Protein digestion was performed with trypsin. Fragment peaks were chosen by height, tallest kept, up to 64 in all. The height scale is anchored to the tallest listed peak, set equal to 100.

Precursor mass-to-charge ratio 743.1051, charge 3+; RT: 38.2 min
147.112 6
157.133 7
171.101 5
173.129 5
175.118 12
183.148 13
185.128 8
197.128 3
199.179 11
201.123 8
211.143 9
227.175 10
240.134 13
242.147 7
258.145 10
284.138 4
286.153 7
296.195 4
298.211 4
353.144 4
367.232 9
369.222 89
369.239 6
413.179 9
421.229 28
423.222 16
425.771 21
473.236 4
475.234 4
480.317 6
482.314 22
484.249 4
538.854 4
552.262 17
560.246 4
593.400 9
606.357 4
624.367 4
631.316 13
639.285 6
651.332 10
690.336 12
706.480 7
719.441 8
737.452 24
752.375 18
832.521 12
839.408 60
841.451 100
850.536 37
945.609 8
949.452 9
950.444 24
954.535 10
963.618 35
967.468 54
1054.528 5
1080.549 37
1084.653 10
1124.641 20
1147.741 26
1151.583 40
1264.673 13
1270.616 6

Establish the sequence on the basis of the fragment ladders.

The 3+ precursor ion, m/z 743.1051, has neutral mass 2226.293 Da.

y ions, from the C-terminus, starting at water plus a proton (19.018):
y1 147.112: +128.094 = K
y3 423.222: +276.110 = possibly E + F (order not shown)
y4 552.262: +129.040 = E
y5 651.332: +99.070 = V
y6 752.375: +101.043 = T
y7 839.408: +87.033 = S
y8 967.468: +128.060 = Q
y9 1080.549: +113.081 = L/I
y10 1151.583: +71.034 = A
y11 1264.673: +113.090 = L/I
Gap from the last y ion to MH+: 962.63 = residues left unassigned

b-ion series, N-terminus onward, starting at 1.007 (a proton):
b2 258.145: +257.138 = possibly E + K, or R + T (order not shown)
b? 624.367: +366.222 = residues left unassigned
b? 737.452: +113.085 = L/I
b? 850.536: +113.084 = L/I
b? 963.618: +113.082 = L/I
b? 1147.741: +184.123 = possibly A + L/I (order not shown)

Result: (257.138 Da)(366.222 Da)LLLLALQSTVE(276.110 Da)K, incomplete where a mass is shown. Leu and Ile weigh the same, so both are written L.

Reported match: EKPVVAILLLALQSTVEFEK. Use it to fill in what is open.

EK accounts for the 257.138 gap (calc. 257.138).
PVVA accounts for the 366.222 gap (calc. 366.227).
FE accounts for the 276.110 gap (calc. 276.111).
The whole peptide comes to 2226.288 Da, against 2226.293 measured.

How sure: confident, 99%
Fragment ions: y1 = 147.11 | internal-AI-CO = 157.13 | internal-TV-CO = 173.13 | internal-AI = 185.13 | internal-PV = 197.13 | internal-IL-CO = 199.18 | internal-TV = 201.12 | internal-IL = 227.18 | b2-H2O = 240.13 | internal-LQ = 242.15 | b2 = 258.15 | internal-PVV = 296.20 | internal-AIL = 298.21 | internal-PVVA = 367.23 | y3 = 423.22 | b8^2+ = 425.77 | y8-H2O^2+ = 475.23 | internal-PVVAI = 480.32 | b9^2+ = 482.31 | b10^2+ = 538.85 | y4 = 552.26 | internal-PVVAIL = 593.40 | b6-H2O = 606.36 | b6 = 624.37 | y5 = 651.33 | b7-H2O = 719.44 | b7 = 737.45 | y6 = 752.38 | b8-H2O = 832.52 | y7 = 839.41 | b8 = 850.54 | b9-H2O = 945.61 | y8-H2O = 949.45 | y8-NH3 = 950.44 | b9 = 963.62 | y8 = 967.47 | y9 = 1080.55 | b11 = 1147.74 | y10 = 1151.58 | y11 = 1264.67